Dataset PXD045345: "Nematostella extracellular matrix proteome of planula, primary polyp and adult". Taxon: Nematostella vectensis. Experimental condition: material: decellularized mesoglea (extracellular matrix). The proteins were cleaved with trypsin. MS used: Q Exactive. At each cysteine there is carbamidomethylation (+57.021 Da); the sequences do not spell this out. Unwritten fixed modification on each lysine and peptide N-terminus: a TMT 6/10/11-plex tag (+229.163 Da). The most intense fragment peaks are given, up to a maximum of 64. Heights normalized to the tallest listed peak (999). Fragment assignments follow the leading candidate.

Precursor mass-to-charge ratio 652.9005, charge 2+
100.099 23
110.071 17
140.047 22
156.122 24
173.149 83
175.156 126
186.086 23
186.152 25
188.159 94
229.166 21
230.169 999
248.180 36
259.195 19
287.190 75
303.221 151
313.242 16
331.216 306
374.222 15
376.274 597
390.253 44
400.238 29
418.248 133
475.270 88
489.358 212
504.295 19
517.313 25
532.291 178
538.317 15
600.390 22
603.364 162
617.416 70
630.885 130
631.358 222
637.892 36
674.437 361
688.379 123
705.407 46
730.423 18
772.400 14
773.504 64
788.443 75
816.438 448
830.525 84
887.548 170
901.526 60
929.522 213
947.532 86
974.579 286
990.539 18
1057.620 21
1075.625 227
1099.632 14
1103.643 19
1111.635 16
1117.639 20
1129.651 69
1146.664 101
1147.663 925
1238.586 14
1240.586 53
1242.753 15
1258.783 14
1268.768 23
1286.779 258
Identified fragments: 186.086 is internal GQ, 230.169 is whole tag, 303.221 is a1, 331.216 is b1, 376.274 is y1, 390.253 is a2, 400.238 is b2-H2O, 418.248 is b2, 475.270 is b3, 489.358 is y2, 504.295 is a4, 532.291 is b4, 600.390 is y3-NH3, 603.364 is a5, 617.416 is y3, 631.358 is b5, 674.437 is y4, 688.379 is b6, 773.504 is y5, 788.443 is a7, 816.438 is b7, 830.525 is y6, 887.548 is y7, 901.526 is a8, 929.522 is b8, 974.579 is y8
Ranked matches:
- TSGGVGQIK | 99%
Monoisotopic mass: 1303.7865 Da
Mass error: -0.1 ppm
Share of listed intensity explained: 65%
Neutral mass: 1303.786 Da
Residues the ladder does not order: none